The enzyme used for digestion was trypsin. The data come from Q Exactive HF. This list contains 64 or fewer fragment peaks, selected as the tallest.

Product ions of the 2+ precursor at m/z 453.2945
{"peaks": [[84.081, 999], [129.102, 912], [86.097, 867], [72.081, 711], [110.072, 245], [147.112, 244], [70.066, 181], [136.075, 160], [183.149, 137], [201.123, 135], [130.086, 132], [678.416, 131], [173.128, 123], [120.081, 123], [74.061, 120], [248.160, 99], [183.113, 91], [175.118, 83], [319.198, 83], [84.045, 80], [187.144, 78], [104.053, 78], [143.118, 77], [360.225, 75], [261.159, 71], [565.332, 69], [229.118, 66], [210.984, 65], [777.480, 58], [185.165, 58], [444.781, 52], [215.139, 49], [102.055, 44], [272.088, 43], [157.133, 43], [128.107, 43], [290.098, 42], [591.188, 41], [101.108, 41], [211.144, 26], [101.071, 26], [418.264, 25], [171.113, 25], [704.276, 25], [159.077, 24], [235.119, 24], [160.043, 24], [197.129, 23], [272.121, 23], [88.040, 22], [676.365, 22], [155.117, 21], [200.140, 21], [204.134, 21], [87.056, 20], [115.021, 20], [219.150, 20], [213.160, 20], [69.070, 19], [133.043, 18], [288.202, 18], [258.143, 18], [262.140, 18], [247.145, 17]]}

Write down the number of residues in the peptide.
Length: 8 residues.

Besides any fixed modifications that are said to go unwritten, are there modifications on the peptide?
Negative.

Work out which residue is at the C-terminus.
That is lysine (K).

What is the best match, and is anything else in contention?
  KVLFVATK | 0.99

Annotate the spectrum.
y1 (147.112); y2 (248.160); y3 (319.198); y4 (418.264); y5 (565.332); y6 (678.416); y7 (777.480); y1-H2O (129.102); y1-NH3 (130.086); y4-NH3(2+) (201.123); b2-NH3 (211.144); a1 (101.108); p-NH3(2+) (444.781); internal-VLF (360.225); Imm-V (72.081); Imm-T (74.061); Imm-K-NH3 (84.081); Imm-L/I (86.097); Imm-F (120.081)

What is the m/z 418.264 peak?
Ion: y4. m/z: 418.264. Corresponds to the last 4 residues (VATK), charge 1+.